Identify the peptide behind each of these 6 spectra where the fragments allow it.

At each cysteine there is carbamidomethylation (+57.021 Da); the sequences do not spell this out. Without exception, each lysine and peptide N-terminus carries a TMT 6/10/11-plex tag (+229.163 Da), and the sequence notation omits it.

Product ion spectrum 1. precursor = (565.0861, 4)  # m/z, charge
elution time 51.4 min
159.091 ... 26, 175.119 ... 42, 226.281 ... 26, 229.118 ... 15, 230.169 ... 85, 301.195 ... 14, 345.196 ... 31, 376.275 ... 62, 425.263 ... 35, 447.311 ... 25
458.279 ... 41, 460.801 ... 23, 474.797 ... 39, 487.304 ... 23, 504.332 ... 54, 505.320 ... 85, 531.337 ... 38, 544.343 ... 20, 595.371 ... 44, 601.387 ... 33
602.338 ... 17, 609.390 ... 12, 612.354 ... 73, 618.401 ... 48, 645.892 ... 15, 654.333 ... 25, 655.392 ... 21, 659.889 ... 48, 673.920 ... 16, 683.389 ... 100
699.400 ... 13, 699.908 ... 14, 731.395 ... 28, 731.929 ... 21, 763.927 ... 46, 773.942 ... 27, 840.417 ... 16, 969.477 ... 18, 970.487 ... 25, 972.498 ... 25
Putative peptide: DLPGALDEKELIEK
Posterior probability: 0.99
Calculated monoisotopic mass: 2256.3185 Da; Observed mass: 2256.315 Da
Peaks accounted for:
159.091 ... 26 <?>, 175.119 ... 42 <?>, 226.281 ... 26 <?>, 229.118 ... 15 <LD internal>, 230.169 ... 85 <whole tag>, 301.195 ... 14 <y3-NH3^2+>, 345.196 ... 31 <b1>, 376.275 ... 62 <y1>, 425.263 ... 35 <?>, 447.311 ... 25 <?>
458.279 ... 41 <b2>, 460.801 ... 23 <?>, 474.797 ... 39 <?>, 487.304 ... 23 <y2-H2O>, 504.332 ... 54 <?>, 505.320 ... 85 <y2>, 531.337 ... 38 <?>, 544.343 ... 20 <?>, 595.371 ... 44 <?>, 601.387 ... 33 <?>
602.338 ... 17 <?>, 609.390 ... 12 <y6^2+>, 612.354 ... 73 <b4>, 618.401 ... 48 <y3>, 645.892 ... 15 <?>, 654.333 ... 25 <?>, 655.392 ... 21 <a5>, 659.889 ... 48 <?>, 673.920 ... 16 <y7^2+>, 683.389 ... 100 <b5>
699.400 ... 13 <b9^2+>, 699.908 ... 14 <b9^2+ 13C>, 731.395 ... 28 <?>, 731.929 ... 21 <?>, 763.927 ... 46 <b10^2+>, 773.942 ... 27 <?>, 840.417 ... 16 <?>, 969.477 ... 18 <?>, 970.487 ... 25 <?>, 972.498 ... 25 <?>

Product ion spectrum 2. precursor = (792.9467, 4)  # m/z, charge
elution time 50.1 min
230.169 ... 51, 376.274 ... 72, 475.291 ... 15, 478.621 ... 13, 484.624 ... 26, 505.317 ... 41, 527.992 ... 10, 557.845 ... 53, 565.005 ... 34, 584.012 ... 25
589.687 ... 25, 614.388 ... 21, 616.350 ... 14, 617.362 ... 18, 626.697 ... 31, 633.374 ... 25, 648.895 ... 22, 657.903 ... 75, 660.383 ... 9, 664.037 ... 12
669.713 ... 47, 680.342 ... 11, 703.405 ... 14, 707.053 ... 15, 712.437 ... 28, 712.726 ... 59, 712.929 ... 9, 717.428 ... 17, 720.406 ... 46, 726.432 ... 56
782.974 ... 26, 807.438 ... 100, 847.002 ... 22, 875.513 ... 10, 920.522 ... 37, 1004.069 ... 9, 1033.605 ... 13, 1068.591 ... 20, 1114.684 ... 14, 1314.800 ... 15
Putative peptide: LKEGLDISHLQGQEELLSSQEK
Posterior probability: 0.99
Calculated monoisotopic mass: 3167.7646 Da; Observed mass: 3167.758 Da
Peaks accounted for:
230.169 ... 51 <whole tag>, 376.274 ... 72 <y1>, 475.291 ... 15 <?>, 478.621 ... 13 <?>, 484.624 ... 26 <b9^3+>, 505.317 ... 41 <y2>, 527.992 ... 10 <?>, 557.845 ... 53 <b6^2+>, 565.005 ... 34 <b11^3+>, 584.012 ... 25 <b12^3+>
589.687 ... 25 <?>, 614.388 ... 21 <b7^2+>, 616.350 ... 14 <y3-NH3>, 617.362 ... 18 <?>, 626.697 ... 31 <b13^3+>, 633.374 ... 25 <y3>, 648.895 ... 22 <b8-H2O^2+>, 657.903 ... 75 <b8^2+>, 660.383 ... 9 <?>, 664.037 ... 12 <?>
669.713 ... 47 <b14^3+>, 680.342 ... 11 <?>, 703.405 ... 14 <?>, 707.053 ... 15 <?>, 712.437 ... 28 <?>, 712.726 ... 59 <b15^3+>, 712.929 ... 9 <?>, 717.428 ... 17 <b9-H2O^2+>, 720.406 ... 46 <y4>, 726.432 ... 56 <b9^2+>
782.974 ... 26 <b10^2+>, 807.438 ... 100 <y5>, 847.002 ... 22 <b11^2+>, 875.513 ... 10 <b12^2+>, 920.522 ... 37 <y6>, 1004.069 ... 9 <b14^2+>, 1033.605 ... 13 <y7>, 1068.591 ... 20 <b15^2+>, 1114.684 ... 14 <b6>, 1314.800 ... 15 <b8>

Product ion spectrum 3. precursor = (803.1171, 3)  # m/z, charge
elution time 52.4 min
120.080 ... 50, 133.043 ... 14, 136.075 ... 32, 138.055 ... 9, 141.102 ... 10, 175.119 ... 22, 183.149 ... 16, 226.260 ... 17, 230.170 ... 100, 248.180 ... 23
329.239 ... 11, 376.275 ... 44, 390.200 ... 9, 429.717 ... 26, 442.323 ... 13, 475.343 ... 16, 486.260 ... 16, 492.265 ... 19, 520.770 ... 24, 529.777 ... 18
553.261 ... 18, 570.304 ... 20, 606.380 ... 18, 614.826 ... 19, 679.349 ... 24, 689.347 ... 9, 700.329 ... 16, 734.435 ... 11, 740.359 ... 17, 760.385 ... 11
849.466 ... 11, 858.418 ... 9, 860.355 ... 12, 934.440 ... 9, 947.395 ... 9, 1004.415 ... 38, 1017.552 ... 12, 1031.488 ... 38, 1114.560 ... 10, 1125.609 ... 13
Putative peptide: ACEVALEEIKAETEK
Posterior probability: 0.60
Observed mass: 2406.329 Da
Peaks accounted for:
120.080 ... 50 <?>, 133.043 ... 14 <immonium C(cam)>, 136.075 ... 32 <?>, 138.055 ... 9 <?>, 141.102 ... 10 <?>, 175.119 ... 22 <?>, 183.149 ... 16 <?>, 226.260 ... 17 <?>, 230.170 ... 100 <whole tag>, 248.180 ... 23 <?>
329.239 ... 11 <?>, 376.275 ... 44 <y1>, 390.200 ... 9 <?>, 429.717 ... 26 <?>, 442.323 ... 13 <?>, 475.343 ... 16 <?>, 486.260 ... 16 <?>, 492.265 ... 19 <?>, 520.770 ... 24 <?>, 529.777 ... 18 <?>
553.261 ... 18 <?>, 570.304 ... 20 <?>, 606.380 ... 18 <?>, 614.826 ... 19 <?>, 679.349 ... 24 <?>, 689.347 ... 9 <b4>, 700.329 ... 16 <?>, 734.435 ... 11 <?>, 740.359 ... 17 <?>, 760.385 ... 11 <b5>
849.466 ... 11 <?>, 858.418 ... 9 <?>, 860.355 ... 12 <?>, 934.440 ... 9 <?>, 947.395 ... 9 <?>, 1004.415 ... 38 <?>, 1017.552 ... 12 <?>, 1031.488 ... 38 <?>, 1114.560 ... 10 <?>, 1125.609 ... 13 <?>

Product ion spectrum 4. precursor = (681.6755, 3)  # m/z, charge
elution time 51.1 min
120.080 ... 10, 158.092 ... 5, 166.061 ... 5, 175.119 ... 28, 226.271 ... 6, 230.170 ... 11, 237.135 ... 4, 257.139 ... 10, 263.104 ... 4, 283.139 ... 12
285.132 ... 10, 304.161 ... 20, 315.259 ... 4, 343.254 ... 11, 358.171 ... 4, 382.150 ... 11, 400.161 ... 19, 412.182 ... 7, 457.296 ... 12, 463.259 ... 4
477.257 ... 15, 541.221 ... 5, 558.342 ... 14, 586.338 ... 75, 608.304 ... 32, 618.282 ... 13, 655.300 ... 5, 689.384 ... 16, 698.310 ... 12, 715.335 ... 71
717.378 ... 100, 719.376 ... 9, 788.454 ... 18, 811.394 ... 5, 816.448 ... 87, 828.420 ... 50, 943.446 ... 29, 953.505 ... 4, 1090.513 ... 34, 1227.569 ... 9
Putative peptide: INEMVHFDLPGQEER
Posterior probability: 0.99
Calculated monoisotopic mass: 2042.0094 Da; Observed mass: 2042.005 Da
Peaks accounted for:
120.080 ... 10 <immonium F>, 158.092 ... 5 <y1-NH3>, 166.061 ... 5 <?>, 175.119 ... 28 <y1>, 226.271 ... 6 <?>, 230.170 ... 11 <whole tag>, 237.135 ... 4 <VH internal>, 257.139 ... 10 <HF-CO internal>, 263.104 ... 4 <FD internal>, 283.139 ... 12 <PGQ internal>
285.132 ... 10 <HF internal>, 304.161 ... 20 <y2>, 315.259 ... 4 <a1>, 343.254 ... 11 <b1>, 358.171 ... 4 <y6^2+>, 382.150 ... 11 <?>, 400.161 ... 19 <HFD internal>, 412.182 ... 7 <PGQE internal>, 457.296 ... 12 <b2>, 463.259 ... 4 <?>
477.257 ... 15 <b6^2+>, 541.221 ... 5 <PGQEE internal>, 558.342 ... 14 <a3>, 586.338 ... 75 <b3>, 608.304 ... 32 <b8^2+>, 618.282 ... 13 <y5>, 655.300 ... 5 <?>, 689.384 ... 16 <a4>, 698.310 ... 12 <y6-NH3>, 715.335 ... 71 <y6>
717.378 ... 100 <b4>, 719.376 ... 9 <?>, 788.454 ... 18 <a5>, 811.394 ... 5 <y7-NH3>, 816.448 ... 87 <b5>, 828.420 ... 50 <y7>, 943.446 ... 29 <y8>, 953.505 ... 4 <b6>, 1090.513 ... 34 <y9>, 1227.569 ... 9 <y10>

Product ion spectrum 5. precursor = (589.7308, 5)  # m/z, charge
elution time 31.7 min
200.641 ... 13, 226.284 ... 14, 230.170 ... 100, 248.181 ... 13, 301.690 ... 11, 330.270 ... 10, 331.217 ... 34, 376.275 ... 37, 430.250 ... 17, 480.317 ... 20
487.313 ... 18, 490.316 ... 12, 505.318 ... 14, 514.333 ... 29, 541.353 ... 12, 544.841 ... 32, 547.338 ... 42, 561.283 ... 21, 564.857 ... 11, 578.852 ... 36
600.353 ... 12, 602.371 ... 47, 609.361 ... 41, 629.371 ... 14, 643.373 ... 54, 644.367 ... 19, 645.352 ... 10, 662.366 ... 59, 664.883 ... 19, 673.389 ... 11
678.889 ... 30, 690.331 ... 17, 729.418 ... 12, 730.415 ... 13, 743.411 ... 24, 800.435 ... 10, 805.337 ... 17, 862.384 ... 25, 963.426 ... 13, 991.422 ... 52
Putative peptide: TPLEKEEAENQEEKPEK
Posterior probability: 0.99
Calculated monoisotopic mass: 2943.6212 Da; Observed mass: 2943.618 Da
Peaks accounted for:
200.641 ... 13 <?>, 226.284 ... 14 <?>, 230.170 ... 100 <whole tag>, 248.181 ... 13 <?>, 301.690 ... 11 <y3^2+>, 330.270 ... 10 <?>, 331.217 ... 34 <b1>, 376.275 ... 37 <y1>, 430.250 ... 17 <?>, 480.317 ... 20 <y4^2+>
487.313 ... 18 <?>, 490.316 ... 12 <?>, 505.318 ... 14 <y2>, 514.333 ... 29 <b5^2+>, 541.353 ... 12 <b3>, 544.841 ... 32 <y5^2+>, 547.338 ... 42 <?>, 561.283 ... 21 <?>, 564.857 ... 11 <?>, 578.852 ... 36 <b6^2+>
600.353 ... 12 <y6-H2O^2+>, 602.371 ... 47 <y3>, 609.361 ... 41 <y6^2+>, 629.371 ... 14 <?>, 643.373 ... 54 <b7^2+>, 644.367 ... 19 <?>, 645.352 ... 10 <?>, 662.366 ... 59 <?>, 664.883 ... 19 <y7-NH3^2+>, 673.389 ... 11 <y7^2+>
678.889 ... 30 <b8^2+>, 690.331 ... 17 <?>, 729.418 ... 12 <?>, 730.415 ... 13 <y8^2+>, 743.411 ... 24 <b9^2+>, 800.435 ... 10 <b10^2+>, 805.337 ... 17 <?>, 862.384 ... 25 <?>, 963.426 ... 13 <?>, 991.422 ... 52 <?>

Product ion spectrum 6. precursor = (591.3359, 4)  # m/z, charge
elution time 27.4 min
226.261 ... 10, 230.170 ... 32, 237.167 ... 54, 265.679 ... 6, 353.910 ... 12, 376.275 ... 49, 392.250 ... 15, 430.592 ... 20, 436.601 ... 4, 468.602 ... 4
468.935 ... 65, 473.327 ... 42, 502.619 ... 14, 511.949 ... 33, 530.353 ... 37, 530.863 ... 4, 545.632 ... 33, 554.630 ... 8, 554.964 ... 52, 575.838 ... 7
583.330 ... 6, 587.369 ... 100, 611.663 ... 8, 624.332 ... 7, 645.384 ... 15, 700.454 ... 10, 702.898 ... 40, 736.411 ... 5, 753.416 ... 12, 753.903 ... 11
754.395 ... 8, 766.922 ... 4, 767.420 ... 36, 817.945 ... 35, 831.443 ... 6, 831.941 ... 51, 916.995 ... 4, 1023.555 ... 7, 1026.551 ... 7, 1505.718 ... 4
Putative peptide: KKDDDDEEIGGPK
Posterior probability: 0.99
Calculated monoisotopic mass: 2361.3199 Da; Observed mass: 2361.314 Da
Peaks accounted for:
226.261 ... 10 <?>, 230.170 ... 32 <whole tag>, 237.167 ... 54 <y2^2+>, 265.679 ... 6 <y3^2+>, 353.910 ... 12 <b3^3+>, 376.275 ... 49 <y1>, 392.250 ... 15 <b4^3+>, 430.592 ... 20 <b5^3+>, 436.601 ... 4 <?>, 468.602 ... 4 <?>
468.935 ... 65 <b6^3+>, 473.327 ... 42 <y2>, 502.619 ... 14 <?>, 511.949 ... 33 <b7^3+>, 530.353 ... 37 <y3>, 530.863 ... 4 <?>, 545.632 ... 33 <?>, 554.630 ... 8 <?>, 554.964 ... 52 <b8^3+>, 575.838 ... 7 <?>
583.330 ... 6 <?>, 587.369 ... 100 <y4>, 611.663 ... 8 <b10^3+>, 624.332 ... 7 <?>, 645.384 ... 15 <b5^2+>, 700.454 ... 10 <y5>, 702.898 ... 40 <b6^2+>, 736.411 ... 5 <?>, 753.416 ... 12 <?>, 753.903 ... 11 <?>
754.395 ... 8 <?>, 766.922 ... 4 <?>, 767.420 ... 36 <b7^2+>, 817.945 ... 35 <?>, 831.443 ... 6 <?>, 831.941 ... 51 <b8^2+>, 916.995 ... 4 <b10^2+>, 1023.555 ... 7 <?>, 1026.551 ... 7 <?>, 1505.718 ... 4 <?>

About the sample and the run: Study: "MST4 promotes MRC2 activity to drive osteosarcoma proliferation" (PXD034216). The sample under study is from Homo sapiens. Experimental condition: strain: SaOS-2; material: osteosarcoma cells; tmt mix: MST4 overexpression and empty vector control, three replicates each. Digested with trypsin. Spectra were recorded on Orbitrap Fusion using HCD fragmentation.